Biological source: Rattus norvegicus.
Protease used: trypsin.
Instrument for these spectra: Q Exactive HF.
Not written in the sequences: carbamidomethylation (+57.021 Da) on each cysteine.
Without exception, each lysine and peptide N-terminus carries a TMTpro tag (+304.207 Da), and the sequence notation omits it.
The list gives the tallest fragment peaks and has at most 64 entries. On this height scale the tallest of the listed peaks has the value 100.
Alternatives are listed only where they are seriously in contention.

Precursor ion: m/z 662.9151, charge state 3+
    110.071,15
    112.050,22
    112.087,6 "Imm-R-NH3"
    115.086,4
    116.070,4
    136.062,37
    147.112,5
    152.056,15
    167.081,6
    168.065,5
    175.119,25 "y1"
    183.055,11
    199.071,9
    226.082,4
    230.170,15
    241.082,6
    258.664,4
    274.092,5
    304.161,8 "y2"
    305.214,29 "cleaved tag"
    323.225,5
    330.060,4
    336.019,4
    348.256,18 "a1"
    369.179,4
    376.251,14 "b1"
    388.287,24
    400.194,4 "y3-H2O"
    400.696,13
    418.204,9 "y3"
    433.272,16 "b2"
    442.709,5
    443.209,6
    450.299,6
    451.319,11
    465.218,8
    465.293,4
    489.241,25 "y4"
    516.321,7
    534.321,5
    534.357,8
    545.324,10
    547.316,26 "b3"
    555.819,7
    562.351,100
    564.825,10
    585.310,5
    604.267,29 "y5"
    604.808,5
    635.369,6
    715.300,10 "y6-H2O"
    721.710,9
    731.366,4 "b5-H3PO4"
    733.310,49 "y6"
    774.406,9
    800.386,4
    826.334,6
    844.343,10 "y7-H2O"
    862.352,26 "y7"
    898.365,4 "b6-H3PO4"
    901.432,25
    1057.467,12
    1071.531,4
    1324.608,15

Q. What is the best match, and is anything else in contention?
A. AGNS[+79.9663]DS[+79.9663]EEEDANER
ID confidence: 99%
Not ruled out: none